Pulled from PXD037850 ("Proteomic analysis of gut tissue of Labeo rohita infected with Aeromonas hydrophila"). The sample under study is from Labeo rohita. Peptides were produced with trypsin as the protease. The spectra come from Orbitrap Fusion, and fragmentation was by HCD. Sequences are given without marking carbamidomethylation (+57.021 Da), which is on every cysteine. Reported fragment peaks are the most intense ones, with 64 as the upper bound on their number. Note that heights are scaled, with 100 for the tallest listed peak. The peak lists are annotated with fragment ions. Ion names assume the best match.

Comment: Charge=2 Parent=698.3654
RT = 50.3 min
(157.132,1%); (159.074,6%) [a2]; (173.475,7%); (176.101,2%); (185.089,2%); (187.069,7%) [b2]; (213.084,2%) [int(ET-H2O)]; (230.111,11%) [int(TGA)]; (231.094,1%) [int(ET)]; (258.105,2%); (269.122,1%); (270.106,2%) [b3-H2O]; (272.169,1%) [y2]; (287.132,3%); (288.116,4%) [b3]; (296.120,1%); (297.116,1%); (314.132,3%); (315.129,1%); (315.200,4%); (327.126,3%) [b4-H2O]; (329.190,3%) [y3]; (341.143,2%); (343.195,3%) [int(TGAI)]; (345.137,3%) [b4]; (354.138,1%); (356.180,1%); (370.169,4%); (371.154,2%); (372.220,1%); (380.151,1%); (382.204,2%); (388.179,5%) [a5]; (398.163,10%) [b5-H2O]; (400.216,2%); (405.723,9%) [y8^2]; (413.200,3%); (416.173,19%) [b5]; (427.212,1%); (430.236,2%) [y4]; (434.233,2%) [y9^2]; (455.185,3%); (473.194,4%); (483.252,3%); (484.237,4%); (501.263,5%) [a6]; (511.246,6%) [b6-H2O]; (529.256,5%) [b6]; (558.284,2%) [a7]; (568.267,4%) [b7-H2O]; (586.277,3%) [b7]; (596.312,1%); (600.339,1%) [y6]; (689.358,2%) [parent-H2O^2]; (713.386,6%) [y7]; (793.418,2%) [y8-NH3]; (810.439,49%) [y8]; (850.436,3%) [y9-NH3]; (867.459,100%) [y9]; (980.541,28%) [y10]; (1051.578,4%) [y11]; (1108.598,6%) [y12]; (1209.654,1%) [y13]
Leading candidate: GETGAIGPP[Oxidation]GLTGPR (confidence 0.90)
Modifications: oxidation on P9
Formula: C59H98N18O21
Theoretical neutral mass: 1394.7154 Da
Mass error: +0.6 ppm
Bonds covered: 11 of 14
Measured neutral mass: 1394.716 Da